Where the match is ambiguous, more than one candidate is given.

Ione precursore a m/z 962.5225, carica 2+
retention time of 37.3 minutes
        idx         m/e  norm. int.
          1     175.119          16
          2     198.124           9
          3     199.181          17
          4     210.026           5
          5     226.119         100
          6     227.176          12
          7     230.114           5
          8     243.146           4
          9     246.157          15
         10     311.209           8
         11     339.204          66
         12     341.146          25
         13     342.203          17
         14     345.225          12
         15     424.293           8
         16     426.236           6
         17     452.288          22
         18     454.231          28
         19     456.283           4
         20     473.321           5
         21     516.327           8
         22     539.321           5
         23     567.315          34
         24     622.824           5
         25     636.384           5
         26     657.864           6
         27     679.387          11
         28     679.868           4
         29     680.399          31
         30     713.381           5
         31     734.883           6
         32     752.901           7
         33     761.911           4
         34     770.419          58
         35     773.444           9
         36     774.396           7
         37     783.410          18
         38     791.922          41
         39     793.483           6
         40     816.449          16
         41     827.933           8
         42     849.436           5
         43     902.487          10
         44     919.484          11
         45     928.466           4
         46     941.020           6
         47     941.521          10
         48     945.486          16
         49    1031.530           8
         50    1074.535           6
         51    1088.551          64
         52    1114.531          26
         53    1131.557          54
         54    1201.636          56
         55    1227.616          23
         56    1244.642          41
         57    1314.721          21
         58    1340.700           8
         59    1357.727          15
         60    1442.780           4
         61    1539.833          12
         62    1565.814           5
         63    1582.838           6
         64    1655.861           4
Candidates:
1) ILDPQIIGEEHYK(+43.01)VAR, 85%
Mods: carbamylation on K13
Theoretical neutral mass: 1923.0214 Da
Precursor mass error: +4.7 ppm
Explained intensity: 65%
Backbone bonds with an ion: 13 of 15
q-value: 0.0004
Explained peaks: y(1) (175.119), internal-PQ-CO (198.124), a(2) (199.181), internal-PQ (226.119), b(2) (227.176), y(2) (246.157), internal-PQI (339.204), internal-DPQ (341.146), b(3) (342.203), y(3) (345.225), internal-PQII (452.288), internal-LDPQ (454.231), y(4) (516.327), a(5) (539.321), b(5) (567.315), y(10)^2 (622.824), y(5) (679.387), b(6) (680.399), y(12)-NH3^2 (734.883), y(13)-NH3^2 (783.410), y(13)^2 (791.922), b(7) (793.483), y(6) (816.449), y(14)^2 (849.436), y(7)-NH3 (928.466), y(7) (945.486), y(8) (1074.535), y(9)-NH3 (1114.531), y(9) (1131.557), y(10) (1244.642), y(11)-NH3 (1340.700), y(11) (1357.727), y(13)-NH3 (1565.814), y(13) (1582.838)

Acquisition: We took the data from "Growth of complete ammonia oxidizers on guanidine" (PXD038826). In terms of species, the sample is from Candidatus Nitrospira inopinata. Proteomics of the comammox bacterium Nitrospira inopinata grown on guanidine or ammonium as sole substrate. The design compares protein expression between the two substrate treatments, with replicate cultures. The peptides come from proteins digested with trypsin. Instrument used: Q Exactive HF. Fragmentation used: HCD.